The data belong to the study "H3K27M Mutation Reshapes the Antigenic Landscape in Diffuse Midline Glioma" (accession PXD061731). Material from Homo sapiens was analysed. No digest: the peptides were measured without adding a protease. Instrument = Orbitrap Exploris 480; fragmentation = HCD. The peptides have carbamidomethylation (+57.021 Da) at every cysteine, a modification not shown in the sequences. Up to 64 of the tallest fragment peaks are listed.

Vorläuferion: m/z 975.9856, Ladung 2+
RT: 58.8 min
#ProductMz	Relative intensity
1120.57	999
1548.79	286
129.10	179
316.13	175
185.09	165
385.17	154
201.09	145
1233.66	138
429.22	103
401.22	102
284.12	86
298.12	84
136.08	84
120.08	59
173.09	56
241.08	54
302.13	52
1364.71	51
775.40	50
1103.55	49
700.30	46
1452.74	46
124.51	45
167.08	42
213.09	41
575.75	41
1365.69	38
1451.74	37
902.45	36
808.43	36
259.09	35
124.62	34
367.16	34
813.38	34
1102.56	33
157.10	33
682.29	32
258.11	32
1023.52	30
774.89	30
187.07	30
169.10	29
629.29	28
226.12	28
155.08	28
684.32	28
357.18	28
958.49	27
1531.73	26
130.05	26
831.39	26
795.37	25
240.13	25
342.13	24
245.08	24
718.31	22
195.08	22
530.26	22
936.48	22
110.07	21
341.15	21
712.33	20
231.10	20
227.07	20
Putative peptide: AETTPSMIPSQSRAFQTV, probability 99%
Calculated monoisotopic mass: 1949.9517 Da | Error: +2.5 ppm | Taxon: Homo sapiens | Stretches of unproven order: A1-E2, S12-V18
Fragment assignments: 120.08 immonium F, 157.10 PS-CO internal, 167.08 PS-H2O internal, 173.09 a2, 185.09 PS internal, 201.09 b2, 213.09 ET-H2O internal, 231.10 ET internal, 284.12 b3-H2O, 298.12 PSM-H2O internal, 302.13 b3, 316.13 PSM internal, 385.17 b4-H2O, 429.22 PSMI internal, 700.30 b7-H2O, 718.31 b7, 774.89 y14++, 808.43 y7, 813.38 b8-H2O, 831.39 b8, 936.48 y8, 1023.52 y9, 1102.56 y10-H2O, 1103.55 y10-NH3, 1120.57 y10, 1233.66 y11, 1364.71 y12, 1451.74 y13, 1452.74 y13 iso1, 1548.79 y14